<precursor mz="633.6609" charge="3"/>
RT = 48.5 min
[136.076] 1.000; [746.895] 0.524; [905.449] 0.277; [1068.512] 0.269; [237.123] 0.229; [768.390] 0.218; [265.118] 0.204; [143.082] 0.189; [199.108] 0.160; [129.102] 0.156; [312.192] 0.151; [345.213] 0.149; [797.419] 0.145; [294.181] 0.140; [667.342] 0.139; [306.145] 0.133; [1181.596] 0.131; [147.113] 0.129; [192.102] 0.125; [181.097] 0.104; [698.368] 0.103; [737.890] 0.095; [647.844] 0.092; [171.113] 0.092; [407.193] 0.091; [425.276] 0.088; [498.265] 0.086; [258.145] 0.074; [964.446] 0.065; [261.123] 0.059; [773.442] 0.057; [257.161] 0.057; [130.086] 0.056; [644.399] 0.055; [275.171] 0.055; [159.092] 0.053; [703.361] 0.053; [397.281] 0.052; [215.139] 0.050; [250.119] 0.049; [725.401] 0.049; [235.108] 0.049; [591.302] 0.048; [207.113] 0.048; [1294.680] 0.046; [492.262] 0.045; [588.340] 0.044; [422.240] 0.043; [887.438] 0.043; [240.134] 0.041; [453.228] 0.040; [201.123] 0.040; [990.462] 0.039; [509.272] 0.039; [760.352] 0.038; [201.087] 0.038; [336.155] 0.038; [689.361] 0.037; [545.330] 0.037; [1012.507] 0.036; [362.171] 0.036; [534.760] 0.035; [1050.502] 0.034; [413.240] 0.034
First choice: AAYTPTLLYHTGTSFQK
How sure: almost certain, 99%
Modifications: none
Formula: C88H131N21O26
Calculated mass: 1897.9574 Da
Mass error: +1.8 ppm
Intensity explained: 84%
Cleavages seen: 14 of 16
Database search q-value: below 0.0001
Protein: TPR repeat containing periplasmic protein (SMUL_0694, A0AA86DXE3)
Neutral mass: 1897.961 Da
Explained peaks: Imm-Y = 136.076, y13²⁺ = 746.895, y8 = 905.449, y9 = 1068.512, int(YT-CO) = 237.123, y7 = 768.390, int(YT) = 265.118, b2 = 143.082, int(TP) = 199.108, y1-H2O = 129.102, int(PTL) = 312.192, y14²⁺ = 797.419, int(PTL-H2O) = 294.181, y6 = 667.342, b3 = 306.145, y10 = 1181.596, y1 = 147.113, int(TP-H2O) = 181.097, y12²⁺ = 698.368, y13-H2O²⁺ = 737.890, y11²⁺ = 647.844, int(TP-CO) = 171.113, b4 = 407.193, int(PTLL) = 425.276, y2-NH3 = 258.145, y2-H2O = 257.161, y1-NH3 = 130.086, y2 = 275.171, int(TL) = 215.139, int(PTLLYH) = 725.401, int(AY) = 235.108, y10²⁺ = 591.302, int(AY-CO) = 207.113, y11 = 1294.680, int(PTLLY) = 588.340, y3 = 422.240, y8-H2O = 887.438, y8²⁺ = 453.228, y4 = 509.272, int(AYT) = 336.155, y12-H2O²⁺ = 689.361, int(YTP) = 362.171, y9²⁺ = 534.760, y9-H2O = 1050.502, int(TPTL) = 413.240

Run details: Organisms in this study: Sulfurospirillum multivorans and Sulfurospirillum cavolei NBRC 109482. The sample: material: cells; extract: crude extract, short SDS gel cleanup. Digested with trypsin. Mass spectrometer: Orbitrap Fusion. Fragmentation method: HCD.